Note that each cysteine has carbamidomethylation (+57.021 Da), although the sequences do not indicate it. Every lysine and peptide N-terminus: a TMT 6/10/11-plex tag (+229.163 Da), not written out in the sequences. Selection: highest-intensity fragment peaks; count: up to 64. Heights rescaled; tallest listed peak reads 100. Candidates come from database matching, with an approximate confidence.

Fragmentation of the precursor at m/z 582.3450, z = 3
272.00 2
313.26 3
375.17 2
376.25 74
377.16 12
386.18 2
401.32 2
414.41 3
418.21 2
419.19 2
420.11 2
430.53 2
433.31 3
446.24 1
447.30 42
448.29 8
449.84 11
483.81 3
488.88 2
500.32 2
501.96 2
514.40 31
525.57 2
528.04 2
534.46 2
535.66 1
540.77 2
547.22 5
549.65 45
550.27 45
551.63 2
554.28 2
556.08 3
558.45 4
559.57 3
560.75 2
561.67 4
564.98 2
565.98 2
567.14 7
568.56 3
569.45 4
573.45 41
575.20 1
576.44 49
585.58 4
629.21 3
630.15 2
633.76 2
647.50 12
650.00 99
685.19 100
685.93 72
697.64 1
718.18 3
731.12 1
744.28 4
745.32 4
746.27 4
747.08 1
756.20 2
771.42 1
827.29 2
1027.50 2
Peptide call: VLSGAVAAEAAEAK
Chance of being right: 0.99
Modified residues: only the fixed ones; Elemental formula: C71[13C]8H135N17[15N]2O24; Theoretical neutral mass: 1744.0136 Da; Precursor error: -0.3 ppm; Intensity explained: 57%; Backbone bonds with an ion: 6 of 13; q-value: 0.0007; Species: Mus musculus; Neutral mass: 1744.013 Da
Matched peaks: 376.25 -> y1; 377.16 -> y1 isotope; 447.30 -> y2; 448.29 -> y2 isotope; 449.84 -> b8++; 514.40 -> b9++; 549.65 -> b10++; 585.58 -> b11++; 647.50 -> y4; 650.00 -> b12++; 685.19 -> b13++

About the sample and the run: Source organism: Mus musculus. Digestion was done with trypsin. How were the ions fragmented? By CID. Fragment masses are of low resolution, good to about 0.5 m/z.